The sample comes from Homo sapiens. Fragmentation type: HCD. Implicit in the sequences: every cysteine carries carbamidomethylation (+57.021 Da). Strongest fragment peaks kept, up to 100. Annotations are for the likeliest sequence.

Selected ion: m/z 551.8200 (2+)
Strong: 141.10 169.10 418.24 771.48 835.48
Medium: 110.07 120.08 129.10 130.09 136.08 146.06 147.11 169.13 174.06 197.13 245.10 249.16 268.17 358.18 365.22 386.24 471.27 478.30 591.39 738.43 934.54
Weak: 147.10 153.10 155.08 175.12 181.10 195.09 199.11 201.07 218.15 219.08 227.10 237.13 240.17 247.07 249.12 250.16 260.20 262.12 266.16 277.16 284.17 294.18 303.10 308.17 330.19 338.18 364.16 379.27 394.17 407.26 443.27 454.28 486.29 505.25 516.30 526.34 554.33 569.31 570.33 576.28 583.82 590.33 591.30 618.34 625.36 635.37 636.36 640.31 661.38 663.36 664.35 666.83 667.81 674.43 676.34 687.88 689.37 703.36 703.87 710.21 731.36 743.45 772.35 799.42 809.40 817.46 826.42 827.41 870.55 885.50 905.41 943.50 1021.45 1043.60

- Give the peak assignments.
  y1 +K = 147.11 | y2 +A = 218.15 | y4 +IF = 478.30 | y5 +I = 591.39 | y7 +PM(ox) = 835.48 | y7²⁺ = 418.24 | y8 +V = 934.54 | y9²⁺ +P = 516.30 | b2 +AP = 169.10 | b3 +V = 268.17 | b4 +P = 365.22 | y1-H2O = 129.10 | y1-NH3 = 130.09 | y6-CH4SO = 674.43 | y7-CH4SO = 771.48 | y7-CH4SO²⁺ = 386.24 | y8-CH4SO = 870.55 | a2 = 141.10 | a3 = 240.17 | internal PV-CO = 169.13 | internal PV = 197.13 | internal PM(ox) = 245.10 | internal PVP = 294.18 | internal PM(ox)I = 358.18 | internal PM(ox)II = 471.27 | internal PM(ox)IIF = 618.34 | internal PM(ox)IIFA = 689.37 | immonium F = 120.08

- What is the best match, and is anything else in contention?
  APVPM(ox)IIFAK
Assignment confidence: near certain, 99%